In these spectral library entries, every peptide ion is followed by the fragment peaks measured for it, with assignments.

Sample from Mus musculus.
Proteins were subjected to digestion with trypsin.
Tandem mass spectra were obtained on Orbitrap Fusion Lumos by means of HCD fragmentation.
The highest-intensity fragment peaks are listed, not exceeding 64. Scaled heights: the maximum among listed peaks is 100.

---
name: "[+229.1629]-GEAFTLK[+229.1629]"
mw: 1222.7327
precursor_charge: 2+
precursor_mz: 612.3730
mzs: [230.170, 1066.611, 1069.620, 376.276, 1065.613, 1068.623, 735.388, 634.340, 416.234, 487.271, 994.576, 523.344, 590.408, 848.472, 489.360, 737.476, 808.513, 178.202, 473.329, 388.240, 606.345, 840.987, 866.482, 656.879, 1048.593, 717.377, 839.484, 459.277, 426.291, 287.192, 188.160, 590.360, 830.462, 691.361, 820.476, 186.153, 803.466, 767.414, 838.985, 705.406, 627.367, 603.369, 707.393, 120.081, 937.555, 648.864, 176.160, 1051.604, 173.149, 539.376, 621.344, 534.845, 1155.624, 398.297, 259.197, 882.440, 638.371, 1139.590, 1050.612, 1039.523, 887.466, 1158.634, 175.119, 1047.602]
intensities: [100.0, 77.6, 61.5, 54.3, 47.3, 39.7, 38.0, 30.7, 29.4, 28.6, 23.7, 22.0, 21.3, 21.2, 20.8, 19.0, 18.3, 18.1, 15.0, 13.6, 13.1, 12.9, 12.0, 10.6, 10.1, 10.0, 9.8, 9.7, 9.4, 9.1, 9.0, 9.0, 9.0, 8.9, 8.3, 8.0, 7.8, 7.8, 7.4, 7.0, 7.0, 6.8, 6.8, 6.4, 6.3, 5.9, 5.6, 5.5, 5.5, 5.3, 5.3, 5.2, 5.1, 5.1, 4.4, 4.4, 4.3, 4.0, 3.9, 3.9, 3.8, 3.8, 3.6, 3.6]
annotation: ["tag ion", null, null, "y1", null, null, "b5", "b4", "b2", "b3", null, null, "y3", "b6", "y2", "y4", "y5", null, null, "a2", "a4", null, null, null, null, "b5-18", null, "a3", null, "b1", null, null, "b6-18", null, "a6", null, null, null, null, null, null, "prec-18(2+)", "a5", "F immonium", "y6", null, null, null, null, null, null, null, null, null, "a1", null, null, null, null, null, null, null, null, null]
Match confidence: very high

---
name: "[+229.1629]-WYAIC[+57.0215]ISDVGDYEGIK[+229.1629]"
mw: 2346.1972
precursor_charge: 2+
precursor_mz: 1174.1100
mzs: [230.170, 178.201, 650.350, 579.313, 838.487, 376.276, 763.434, 416.250, 546.382, 923.464, 1238.607, 1109.603, 1010.535, 1311.663, 227.102, 1036.550, 388.255, 178.207, 1509.721, 895.469, 1584.779, 620.220, 551.318, 675.425, 389.182, 832.455, 384.140, 173.149, 136.076, 489.361, 382.125, 197.128, 622.355, 735.440, 1224.630, 1123.583, 1388.740, 198.076, 1387.747, 1424.739, 749.434, 261.123, 230.178, 680.306, 621.375, 356.145, 169.133, 186.153, 602.208, 1191.613, 292.131, 179.048, 906.405, 447.314, 233.128, 1165.093, 780.458, 534.346, 1530.058, 267.098, 170.081, 1908.343, 953.510, 1566.766]
intensities: [100.0, 84.7, 76.8, 61.7, 57.9, 57.2, 57.1, 51.0, 46.3, 38.2, 37.4, 28.5, 25.5, 23.5, 22.4, 22.4, 18.6, 17.1, 16.3, 15.1, 14.9, 14.1, 13.3, 13.1, 12.8, 11.5, 10.6, 10.5, 10.4, 10.4, 9.7, 8.9, 8.8, 8.7, 8.7, 8.6, 8.4, 8.2, 8.0, 7.9, 7.9, 7.8, 7.8, 7.7, 7.4, 7.1, 6.9, 6.8, 6.8, 6.3, 6.2, 6.0, 6.0, 6.0, 5.9, 5.8, 5.8, 5.8, 5.8, 5.7, 5.5, 5.5, 5.4, 5.2]
annotation: ["tag ion", null, "b3", "b2", "y5", "y1", "b4", "b1", "y3", "b5", "b8", "y8", "y7", "y10", null, "b6", "a1", null, "b11", "a5", "y12", null, "a2", "y4", null, null, null, null, "Y immonium", "y2", null, null, "a3", "a4", "y9", "b7", null, null, null, "y11", null, null, null, null, null, null, null, null, null, null, null, null, null, null, null, "prec-18(2+)", null, null, null, null, null, null, "y6", "y12-18"]
Match confidence: very high

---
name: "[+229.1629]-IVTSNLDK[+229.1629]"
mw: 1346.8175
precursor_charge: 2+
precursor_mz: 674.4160
mzs: [230.170, 376.276, 1193.706, 343.254, 1005.578, 1190.696, 972.556, 906.509, 315.260, 442.323, 805.462, 744.446, 1189.699, 1118.662, 543.371, 178.201, 491.303, 718.430, 857.529, 604.387, 990.567, 630.403, 665.411, 1175.688, 1173.676, 585.356, 1172.679, 414.328, 665.903, 176.160, 612.392, 173.149, 188.160, 973.545, 829.534, 987.567, 716.451, 342.270, 732.423, 701.404, 457.298, 726.435, 525.361, 652.404, 888.498, 499.345, 602.407, 175.119, 229.167, 313.244, 186.153, 851.462, 862.483, 962.444, 120.081, 447.313, 749.382, 136.076, 515.375, 132.633, 477.323, 961.549, 988.555, 560.397]
intensities: [100.0, 75.2, 61.2, 59.4, 58.5, 45.5, 41.9, 41.7, 36.1, 32.4, 25.3, 21.3, 18.5, 18.5, 17.1, 17.0, 15.9, 13.7, 10.8, 10.7, 9.9, 9.3, 7.8, 7.6, 7.4, 6.8, 6.6, 6.5, 6.1, 5.5, 4.5, 4.4, 4.2, 4.1, 3.9, 3.8, 3.8, 3.6, 3.6, 3.5, 3.2, 3.2, 3.2, 3.2, 3.1, 3.0, 2.9, 2.9, 2.8, 2.8, 2.6, 2.6, 2.6, 2.5, 2.4, 2.4, 2.4, 2.3, 2.2, 2.1, 2.1, 2.0, 2.0, 2.0]
annotation: ["tag ion", "y1", null, "b1", "y7", null, "b7", "y6", "a1", "b2", "y5", "b5", null, null, "b3", null, "y2", "y4", "b6", "y3", null, "b4", "prec-18(2+)", null, null, null, null, "a2", "prec-17(2+)", null, "b4-18", null, null, null, "a6", "y7-18", "a5", null, null, "y4-17", null, "b5-18", "b3-18", null, "y6-18", null, "a4", null, null, null, null, null, null, null, null, null, null, null, "a3", null, null, null, "y7-17", null]
Match confidence: very high

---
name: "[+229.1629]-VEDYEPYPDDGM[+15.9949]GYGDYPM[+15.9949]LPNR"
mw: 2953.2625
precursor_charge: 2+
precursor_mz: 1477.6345
mzs: [573.308, 865.413, 842.451, 230.170, 178.202, 736.371, 837.418, 1374.641, 1125.528, 458.281, 301.243, 329.238, 1414.138, 708.376, 1097.532, 679.388, 386.214, 369.188, 962.464, 906.449, 1489.667, 1701.742, 384.199, 1962.858, 440.225, 175.119, 1452.632, 501.323, 1234.581, 430.285, 328.113, 1438.634, 825.428, 1337.607, 662.363, 1405.130, 743.385, 499.297, 860.305, 1961.853, 651.358, 233.128, 245.095, 261.123, 610.331, 212.103, 1985.833, 1014.502, 573.343, 136.076, 842.389, 181.097, 272.135, 864.410, 326.182, 572.305, 1554.670, 188.159, 1120.426, 1423.615, 385.135, 824.441, 891.424, 457.278]
intensities: [100.0, 61.6, 58.9, 32.6, 32.4, 31.4, 26.2, 23.4, 20.8, 18.4, 17.2, 15.5, 14.3, 14.2, 13.8, 13.8, 13.0, 12.2, 11.5, 11.0, 8.7, 8.3, 7.9, 7.7, 7.4, 7.3, 7.1, 6.5, 5.8, 5.3, 5.0, 4.6, 4.5, 4.4, 4.1, 3.9, 3.9, 3.9, 3.8, 3.8, 3.5, 3.5, 3.1, 3.1, 3.1, 3.1, 3.0, 3.0, 2.9, 2.9, 2.7, 2.6, 2.6, 2.5, 2.4, 2.4, 2.4, 2.3, 2.3, 2.2, 2.1, 2.0, 2.0, 2.0]
annotation: ["b3", "b5", "y7-64", "tag ion", null, "b4", "a5", null, "b7", "b2", "a1", "b1", null, "a4", "a7", "y6-64", "y3", "y3-17", "b6", "y7", null, null, null, null, null, "y1", "b10", null, "y11-64", "a2", "int. PDD", "y13-64", null, "b9", null, null, "y6", "y4", null, null, null, "int. PY-28", "int. PM[+15.9949]", "int. PY", null, "int. PN", null, "y9-64", null, "Y immonium", null, null, "y2-17", null, null, null, null, null, null, null, "int. PDDG", null, null, null]
Match confidence: very high

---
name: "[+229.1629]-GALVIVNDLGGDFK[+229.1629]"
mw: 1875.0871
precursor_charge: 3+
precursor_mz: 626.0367
mzs: [271.165, 144.102, 356.193, 570.380, 178.202, 342.202, 399.223, 683.464, 753.424, 752.413, 237.196, 427.230, 523.344, 471.312, 376.276, 909.513, 172.097, 171.149, 682.388, 980.548, 209.103, 154.123, 611.350, 498.292, 243.170, 172.133, 1011.600, 157.133, 695.392, 230.170, 782.532, 540.313, 569.328, 310.150, 228.134, 185.165, 214.118, 705.397, 299.171, 140.107, 170.117, 852.491, 370.208, 338.182, 230.077, 638.371, 319.142, 219.134, 554.329, 789.380, 441.245, 865.497, 655.469, 120.081, 220.169, 329.145, 143.118, 327.202, 691.387, 398.239, 483.293, 156.102, 542.385, 277.216]
intensities: [100.0, 87.4, 84.6, 65.4, 65.3, 63.9, 62.9, 50.8, 44.4, 43.1, 32.8, 32.7, 28.7, 28.2, 24.4, 24.0, 23.8, 23.4, 23.4, 22.0, 19.9, 18.1, 18.0, 16.8, 15.9, 15.8, 15.6, 15.1, 13.4, 13.1, 12.4, 11.7, 11.2, 11.1, 10.7, 10.3, 9.3, 9.1, 8.6, 8.4, 8.3, 8.2, 8.2, 7.9, 7.8, 7.0, 7.0, 7.0, 7.0, 6.8, 6.5, 6.3, 6.0, 6.0, 5.9, 5.9, 5.8, 5.8, 5.8, 5.7, 5.5, 5.4, 5.3, 5.2]
annotation: [null, null, null, "b4", null, null, null, "b5", null, "y5", null, null, "y2", "b3", "y1", null, null, null, null, null, null, null, null, null, null, null, "b8", null, "y4", "tag ion", "b6", null, null, null, "int. LGG", null, null, null, null, null, null, null, null, null, "int. GGD", "y3", null, null, null, null, null, "y6", "a5", "F immonium", null, "int. VND", null, "int. IVN", null, null, null, null, "a4", null]
Match confidence: very high

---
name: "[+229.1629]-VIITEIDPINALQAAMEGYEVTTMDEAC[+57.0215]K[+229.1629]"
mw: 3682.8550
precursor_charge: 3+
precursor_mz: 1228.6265
mzs: [1013.608, 704.916, 785.497, 898.581, 1184.549, 851.413, 555.407, 736.386, 536.307, 607.344, 325.187, 230.170, 442.323, 982.454, 376.276, 1083.501, 861.508, 1223.746, 656.455, 329.239, 555.834, 1283.618, 861.006, 396.224, 178.203, 1408.826, 995.598, 1633.748, 1412.661, 1337.788, 1632.745, 183.149, 767.486, 1522.912, 1110.661, 1521.910, 299.171, 440.214, 718.376, 757.502, 301.244, 313.187, 136.076, 511.251, 200.103, 464.287, 211.144, 318.112, 696.411, 1575.724, 271.140, 193.097, 242.150, 186.087, 870.586, 612.376, 293.113, 637.367, 326.171, 1012.605, 350.135, 695.911, 638.444, 1195.750]
intensities: [100.0, 43.7, 33.3, 24.3, 19.0, 18.1, 17.4, 17.3, 17.0, 14.7, 14.4, 14.3, 13.9, 13.2, 12.7, 12.3, 12.0, 11.9, 10.8, 9.4, 8.7, 8.6, 8.5, 8.2, 8.2, 7.8, 6.7, 6.3, 6.1, 5.9, 5.6, 5.2, 4.6, 4.3, 4.2, 3.5, 3.4, 3.4, 3.4, 3.3, 3.2, 3.2, 3.1, 3.0, 2.9, 2.8, 2.8, 2.7, 2.7, 2.6, 2.6, 2.5, 2.5, 2.5, 2.3, 2.2, 2.2, 2.2, 2.1, 2.1, 2.1, 2.0, 1.9, 1.9]
annotation: ["b7", null, "b5", "b6", "y8", "y5", "b3", "y4", "y2", "y3", "int. PIN", "tag ion", "b2", "y6", "y1", "y7", null, "b9", "b4", "b1", null, "y9", null, "int. PINA", null, "b11", "b7-18", "y12 13C", "y10", "b10", "y12", "int. PI-28", "b5-18", "b12 13C", "b8", "b12", "int. INA", "int. DPIN", "y4-18", "a5", "a1", "int. ALQ", "Y immonium", null, "int. QA", null, "int. PI", "int. MEG", null, "y11", "int. QAA", null, "int. LQ", "int. NA", "a6", null, "int. YE", "int. PINALQ", "int. IDP", null, "int. EGY", null, "b4-18", "a9"]
Match confidence: very high